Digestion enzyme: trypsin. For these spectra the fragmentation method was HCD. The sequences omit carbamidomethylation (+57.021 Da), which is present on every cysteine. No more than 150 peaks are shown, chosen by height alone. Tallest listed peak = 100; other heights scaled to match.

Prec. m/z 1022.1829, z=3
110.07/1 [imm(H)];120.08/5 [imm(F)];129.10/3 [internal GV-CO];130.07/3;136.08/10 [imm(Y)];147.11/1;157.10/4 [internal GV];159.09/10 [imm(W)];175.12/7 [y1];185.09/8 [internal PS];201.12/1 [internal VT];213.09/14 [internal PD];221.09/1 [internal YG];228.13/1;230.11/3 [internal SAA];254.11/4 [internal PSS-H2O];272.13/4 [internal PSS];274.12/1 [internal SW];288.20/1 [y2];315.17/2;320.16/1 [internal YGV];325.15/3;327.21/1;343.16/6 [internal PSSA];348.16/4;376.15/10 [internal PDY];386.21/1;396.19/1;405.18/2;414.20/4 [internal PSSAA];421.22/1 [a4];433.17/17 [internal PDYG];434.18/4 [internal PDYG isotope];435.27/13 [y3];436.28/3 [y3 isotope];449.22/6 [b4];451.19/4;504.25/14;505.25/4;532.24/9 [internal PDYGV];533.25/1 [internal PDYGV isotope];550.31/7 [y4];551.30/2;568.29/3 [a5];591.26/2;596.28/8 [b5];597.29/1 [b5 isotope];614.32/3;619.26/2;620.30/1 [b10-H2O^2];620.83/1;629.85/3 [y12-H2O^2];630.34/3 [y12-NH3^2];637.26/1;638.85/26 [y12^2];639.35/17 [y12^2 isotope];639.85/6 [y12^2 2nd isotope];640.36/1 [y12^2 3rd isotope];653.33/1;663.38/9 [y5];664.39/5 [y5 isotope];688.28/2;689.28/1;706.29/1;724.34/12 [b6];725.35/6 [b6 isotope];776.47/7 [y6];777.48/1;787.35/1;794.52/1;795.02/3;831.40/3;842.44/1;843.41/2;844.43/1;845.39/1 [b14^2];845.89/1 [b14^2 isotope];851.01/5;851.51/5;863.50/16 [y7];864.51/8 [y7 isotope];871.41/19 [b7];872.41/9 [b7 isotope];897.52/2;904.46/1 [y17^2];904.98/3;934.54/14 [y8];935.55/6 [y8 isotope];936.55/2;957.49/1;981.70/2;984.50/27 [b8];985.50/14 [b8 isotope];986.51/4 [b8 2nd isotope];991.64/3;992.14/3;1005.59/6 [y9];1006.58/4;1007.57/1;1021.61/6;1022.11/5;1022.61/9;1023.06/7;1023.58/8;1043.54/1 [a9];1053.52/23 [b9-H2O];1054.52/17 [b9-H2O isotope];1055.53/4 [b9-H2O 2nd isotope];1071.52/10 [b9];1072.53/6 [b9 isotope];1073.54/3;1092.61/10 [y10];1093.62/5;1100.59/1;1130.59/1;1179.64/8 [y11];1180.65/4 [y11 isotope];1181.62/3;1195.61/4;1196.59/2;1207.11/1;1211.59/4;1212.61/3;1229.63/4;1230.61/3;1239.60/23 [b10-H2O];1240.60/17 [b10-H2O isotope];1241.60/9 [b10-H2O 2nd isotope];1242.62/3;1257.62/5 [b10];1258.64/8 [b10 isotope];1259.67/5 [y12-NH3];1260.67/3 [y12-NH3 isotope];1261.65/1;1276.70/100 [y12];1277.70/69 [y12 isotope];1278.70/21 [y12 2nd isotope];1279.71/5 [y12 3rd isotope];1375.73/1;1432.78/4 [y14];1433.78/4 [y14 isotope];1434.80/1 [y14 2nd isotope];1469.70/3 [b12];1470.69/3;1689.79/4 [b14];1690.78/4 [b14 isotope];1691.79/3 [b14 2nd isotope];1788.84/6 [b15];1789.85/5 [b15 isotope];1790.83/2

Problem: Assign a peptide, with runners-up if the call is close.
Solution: (pyro)-QVTHFQFLSWPDYGVPSSAASLIDFLR (high)

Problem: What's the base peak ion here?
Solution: The m/z 1276.70 peak is y12, meaning the last 12 residues (PSSAASLIDFLR), charge 1+.

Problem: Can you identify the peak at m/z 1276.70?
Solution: Identity of m/z 1276.70: y12 - the last 12 residues (PSSAASLIDFLR), charge 1+.

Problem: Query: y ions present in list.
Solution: y1, y2, y3, y4, y5, y6, y7, y8, y9, y10, y11, y12, y14 and y17.